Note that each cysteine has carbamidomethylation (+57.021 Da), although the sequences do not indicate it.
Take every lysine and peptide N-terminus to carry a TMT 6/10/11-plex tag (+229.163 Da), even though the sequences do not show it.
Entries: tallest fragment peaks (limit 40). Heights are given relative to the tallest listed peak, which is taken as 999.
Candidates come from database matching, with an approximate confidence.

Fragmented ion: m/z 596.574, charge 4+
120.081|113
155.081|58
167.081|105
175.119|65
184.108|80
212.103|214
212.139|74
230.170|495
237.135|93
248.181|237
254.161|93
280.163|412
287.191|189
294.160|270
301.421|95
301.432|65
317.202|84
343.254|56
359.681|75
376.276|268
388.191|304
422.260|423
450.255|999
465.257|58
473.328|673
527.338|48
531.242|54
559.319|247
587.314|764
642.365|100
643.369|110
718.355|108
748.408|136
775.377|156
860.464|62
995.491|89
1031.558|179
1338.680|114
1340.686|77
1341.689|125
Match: GYHMGLPNPRPGMCLPK
Assignment confidence: 99%
PTMs: only the fixed ones | Chemical formula: C100[13C]8H173N27[15N]2O25S3 | Monoisotopic mass: 2382.2529 Da | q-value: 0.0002 | From protein: Semaphorin-7A (Sema7a, Q9QUR8) | Residues: 351-367
Marked peaks:
- 155.08: internal PG
- 184.11: internal PN-CO
- 212.10: internal PN
- 230.17: intact tag
- 254.16: internal PR
- 287.19: b1
- 294.16: b3(2+)
- 359.68: b4(2+)
- 376.28: y1
- 388.19: b5(2+)
- 422.26: a2
- 450.26: b2
- 465.26: internal PNPR
- 473.33: y2
- 559.32: a3
- 587.31: b3
- 718.36: b4
- 748.41: y11(2+)
- 775.38: b5
- 860.46: y5-NH3
- 995.49: b16-H2O(2+)
- 1031.56: y7

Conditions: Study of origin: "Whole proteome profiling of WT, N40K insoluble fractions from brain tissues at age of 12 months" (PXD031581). This sample is of Mus musculus origin. Recorded for this sample: run type: fraction series; material: hippocampus; time: 12 months of age; extract: RIPA-insoluble fraction (8 M urea, 2% SDS); tmt mix: wild type and N40K transgenic; fraction: 25. The peptides result from digestion with trypsin. The instrument was Q Exactive HF, and the fragmentation method was HCD.